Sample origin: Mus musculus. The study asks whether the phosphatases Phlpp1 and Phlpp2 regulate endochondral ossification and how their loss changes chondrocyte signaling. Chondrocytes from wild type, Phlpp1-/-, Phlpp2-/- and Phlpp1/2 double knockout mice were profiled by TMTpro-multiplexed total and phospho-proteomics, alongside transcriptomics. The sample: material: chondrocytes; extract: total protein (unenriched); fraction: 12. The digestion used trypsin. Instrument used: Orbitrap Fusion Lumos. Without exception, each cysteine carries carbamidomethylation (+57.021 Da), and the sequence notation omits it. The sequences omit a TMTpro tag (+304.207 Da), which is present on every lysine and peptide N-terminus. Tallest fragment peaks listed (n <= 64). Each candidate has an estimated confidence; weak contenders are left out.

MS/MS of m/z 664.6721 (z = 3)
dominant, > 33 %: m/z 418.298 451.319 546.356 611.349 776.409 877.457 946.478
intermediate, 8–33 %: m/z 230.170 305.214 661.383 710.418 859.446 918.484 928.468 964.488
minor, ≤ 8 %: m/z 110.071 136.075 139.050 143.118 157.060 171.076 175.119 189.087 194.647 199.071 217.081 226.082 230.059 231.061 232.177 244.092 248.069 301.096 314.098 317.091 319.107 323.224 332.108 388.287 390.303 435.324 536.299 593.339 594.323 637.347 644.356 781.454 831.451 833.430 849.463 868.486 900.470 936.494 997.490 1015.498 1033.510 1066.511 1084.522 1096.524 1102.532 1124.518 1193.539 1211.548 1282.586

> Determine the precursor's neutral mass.
The m/z less the proton mass (1.00728), all multiplied by 3, is 1990.994 Da.

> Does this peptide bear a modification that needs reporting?
No reportable modification.

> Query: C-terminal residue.
Lysine, symbol K.

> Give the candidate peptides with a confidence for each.
LQDDTSCSAVCK
Estimated confidence: 99%

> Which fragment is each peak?
ion	m/z
y2	611.349
b4	776.409
b5	877.457
y1	451.319
b1	418.298
b2	546.356
b6-18	946.478
b3	661.383
y3	710.418
b5-18	859.446
cleaved tag	305.214
b6	964.488
y4	781.454
a5	849.463
a1	390.303
y5	868.486
internal-TS-18	171.076
internal-DDT-18	314.098
b8-18	1193.539
b3-17	644.356
internal-CSA-18	301.096
y2-17	594.323
internal-DD	231.061
a6	936.494
b8	1211.548
internal-SC	248.069
internal-CSA	319.107
b7	1124.518
internal-DT-18	199.071
b9	1282.586
internal-QD	244.092
internal-DT	217.081
internal-TS	189.087
internal-DDT	332.108
a7	1096.524
y2-18	593.339
internal-SC-18	230.059

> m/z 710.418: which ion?
The ion at m/z 710.418 is y3, corresponding to the last 3 residues (VCK), charge 1+.

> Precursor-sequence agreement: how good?
Theoretical m/z 664.6722; mass error -0.2 ppm.